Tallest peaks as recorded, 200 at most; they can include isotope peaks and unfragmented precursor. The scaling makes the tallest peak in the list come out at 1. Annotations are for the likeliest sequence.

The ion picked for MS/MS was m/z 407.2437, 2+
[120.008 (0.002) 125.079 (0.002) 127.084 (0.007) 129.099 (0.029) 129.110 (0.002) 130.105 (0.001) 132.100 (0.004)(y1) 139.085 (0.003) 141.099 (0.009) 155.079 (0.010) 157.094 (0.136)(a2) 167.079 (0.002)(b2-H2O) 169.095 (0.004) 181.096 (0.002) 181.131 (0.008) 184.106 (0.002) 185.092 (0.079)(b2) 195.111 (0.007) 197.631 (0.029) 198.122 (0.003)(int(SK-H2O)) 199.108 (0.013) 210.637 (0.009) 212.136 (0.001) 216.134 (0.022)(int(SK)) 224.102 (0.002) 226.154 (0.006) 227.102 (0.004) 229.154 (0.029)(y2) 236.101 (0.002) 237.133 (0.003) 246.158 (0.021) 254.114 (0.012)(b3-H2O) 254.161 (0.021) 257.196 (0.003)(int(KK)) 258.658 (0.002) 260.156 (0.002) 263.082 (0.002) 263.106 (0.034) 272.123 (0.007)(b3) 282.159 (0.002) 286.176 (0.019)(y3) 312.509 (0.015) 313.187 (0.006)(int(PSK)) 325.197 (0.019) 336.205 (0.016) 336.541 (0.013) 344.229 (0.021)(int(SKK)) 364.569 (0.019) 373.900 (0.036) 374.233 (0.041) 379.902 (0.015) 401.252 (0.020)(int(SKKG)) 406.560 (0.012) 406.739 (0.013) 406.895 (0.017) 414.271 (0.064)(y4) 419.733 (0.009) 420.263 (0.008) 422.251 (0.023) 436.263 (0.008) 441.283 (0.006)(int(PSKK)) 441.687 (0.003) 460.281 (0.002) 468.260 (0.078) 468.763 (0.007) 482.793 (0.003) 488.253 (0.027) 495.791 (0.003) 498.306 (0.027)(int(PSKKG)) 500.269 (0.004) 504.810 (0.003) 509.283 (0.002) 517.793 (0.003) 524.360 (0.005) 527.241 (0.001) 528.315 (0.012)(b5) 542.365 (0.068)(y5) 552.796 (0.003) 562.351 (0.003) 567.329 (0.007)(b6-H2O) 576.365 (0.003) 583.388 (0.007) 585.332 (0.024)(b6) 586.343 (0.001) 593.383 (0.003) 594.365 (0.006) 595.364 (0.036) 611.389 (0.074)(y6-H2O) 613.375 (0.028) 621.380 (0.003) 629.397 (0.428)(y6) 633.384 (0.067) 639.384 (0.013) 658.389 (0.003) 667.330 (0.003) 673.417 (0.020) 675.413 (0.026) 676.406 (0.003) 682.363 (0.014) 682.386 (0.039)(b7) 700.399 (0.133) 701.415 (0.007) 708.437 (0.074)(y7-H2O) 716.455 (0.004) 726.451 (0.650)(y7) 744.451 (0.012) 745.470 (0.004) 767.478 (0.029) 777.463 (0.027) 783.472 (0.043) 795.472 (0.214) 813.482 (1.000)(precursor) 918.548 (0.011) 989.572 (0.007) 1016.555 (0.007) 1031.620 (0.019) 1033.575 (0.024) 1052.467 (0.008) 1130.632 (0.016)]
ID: SPSKKGPL (probable, 95%)
PTMs: none
Mass error: -3.4 ppm
Neutral mass: 812.473 Da

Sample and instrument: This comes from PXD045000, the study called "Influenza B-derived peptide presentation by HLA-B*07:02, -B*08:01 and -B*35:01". The specimen is from Homo sapiens. The sample: strain: C1R.B*07:02; material: B-lymphoblastoid cells; genotype: transfected with HLA-B*07:02; treatment: uninfected; extract: HLA class I peptides immunopurified with W6/32 antibody; fraction: pool 6. The spectra come from peptides that were not subjected to protease digestion. Spectra were acquired on Q Exactive.